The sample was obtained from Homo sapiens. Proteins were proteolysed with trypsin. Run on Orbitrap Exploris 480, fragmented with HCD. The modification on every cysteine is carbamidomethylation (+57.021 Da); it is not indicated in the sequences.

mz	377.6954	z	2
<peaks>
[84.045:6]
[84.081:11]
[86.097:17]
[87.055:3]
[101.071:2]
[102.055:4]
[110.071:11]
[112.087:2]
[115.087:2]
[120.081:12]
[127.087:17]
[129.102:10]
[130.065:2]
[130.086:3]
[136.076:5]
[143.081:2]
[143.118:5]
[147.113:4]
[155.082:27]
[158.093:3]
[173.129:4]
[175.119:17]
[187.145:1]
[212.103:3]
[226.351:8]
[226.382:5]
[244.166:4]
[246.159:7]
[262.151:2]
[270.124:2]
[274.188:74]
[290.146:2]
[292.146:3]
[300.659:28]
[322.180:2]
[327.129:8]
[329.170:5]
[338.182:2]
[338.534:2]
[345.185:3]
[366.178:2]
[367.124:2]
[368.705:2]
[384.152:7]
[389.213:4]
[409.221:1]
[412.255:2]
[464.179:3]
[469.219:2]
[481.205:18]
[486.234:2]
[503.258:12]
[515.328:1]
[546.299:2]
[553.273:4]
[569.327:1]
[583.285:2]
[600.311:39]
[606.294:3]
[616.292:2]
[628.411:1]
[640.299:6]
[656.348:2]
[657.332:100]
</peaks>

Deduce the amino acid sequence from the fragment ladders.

The neutral mass is 753.376 Da for the 2+ precursor at m/z 377.6954.

Start at 19.018 (water plus a proton) and follow the y series from the C-terminus:
y1 175.119: +156.101 = R
y2 274.188: +99.069 = V
y3 389.213: +115.025 = D
y4 503.258: +114.045 = N
y5 600.311: +97.053 = P
y6 657.332: +57.021 = G
From: last y ion; to: whole peptide (MH+); difference: 97.05 = P

b ladder (N-terminus first), start = proton (1.007):
b2 155.082: +154.075 = a gap, perhaps G + P
b4 366.178: +211.096 = a gap, perhaps N + P
b5 481.205: +115.027 = D
The whole peptide (MH+ - H2O) lies 255.17 above the last b ion, matching a gap, perhaps R + V

Peptide: PGPNDVR | calculated mass: 753.377 Da.

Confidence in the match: confident
Assignments:
imm. N 87.055
imm. R-NH3 112.087
a2 127.087
b2 155.082
y1-NH3 158.093
y1 175.119
internal-PN 212.103
y2 274.188
y5-NH3²⁺ 292.146
y5²⁺ 300.659
internal-PND 327.129
y6²⁺ 329.170
a4 338.182
b4 366.178
internal-GPND 384.152
y3 389.213
b5-NH3 464.179
b5 481.205
y4-NH3 486.234
y4 503.258
y5-NH3 583.285
y5 600.311
y6-NH3 640.299
y6 657.332